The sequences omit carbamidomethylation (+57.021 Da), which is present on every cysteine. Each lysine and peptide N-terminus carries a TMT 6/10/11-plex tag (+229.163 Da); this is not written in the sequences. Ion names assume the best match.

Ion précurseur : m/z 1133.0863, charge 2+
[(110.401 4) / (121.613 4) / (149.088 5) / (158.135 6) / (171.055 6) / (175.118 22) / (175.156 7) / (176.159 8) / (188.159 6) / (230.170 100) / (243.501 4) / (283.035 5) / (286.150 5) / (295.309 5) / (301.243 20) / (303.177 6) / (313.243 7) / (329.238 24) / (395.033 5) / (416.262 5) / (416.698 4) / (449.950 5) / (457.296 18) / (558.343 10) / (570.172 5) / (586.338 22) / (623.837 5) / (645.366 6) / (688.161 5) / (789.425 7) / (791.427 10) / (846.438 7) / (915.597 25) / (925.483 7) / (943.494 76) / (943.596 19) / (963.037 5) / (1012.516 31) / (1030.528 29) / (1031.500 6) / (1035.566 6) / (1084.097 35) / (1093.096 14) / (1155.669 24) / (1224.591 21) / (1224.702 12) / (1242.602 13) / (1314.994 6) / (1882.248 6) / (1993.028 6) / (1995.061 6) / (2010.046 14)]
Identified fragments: y1 (175.118), y2 (303.177), y3 (416.262), y5 (645.366), y7 (789.425), y8 (846.438), y9 (943.494), b1 (329.238), b2 (457.296), b3 (586.338), b4 (943.596), b6 (1155.669), y2-17 (286.150), y9-18 (925.483), y10-98 (1012.516), y12-98 (1224.591), y13-98^2 (791.427), b7-98 (1224.702), a1 (301.243), a3 (558.343), a4 (915.597), precursor-98^2 (1084.097), int. DS(+79.97) (283.035), cleaved tag (230.170)
Possible peptides:
* VQEKPDS(+79.97)PGGSTQIQR, very high
Precursor error: +0.6 ppm | Bonds covered: 12 of 15 | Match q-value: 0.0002 | Precursor neutral mass: 2264.158 Da | Order taken from the database: P5-D6, G10-S11, T12-Q13

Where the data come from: Organism of origin: Homo sapiens. The sample: strain: KKU-100; material: biliary tract cancer cells; extract: IMAC phosphopeptide enrichment. The peptides come from proteins digested with trypsin. Spectra from Q Exactive.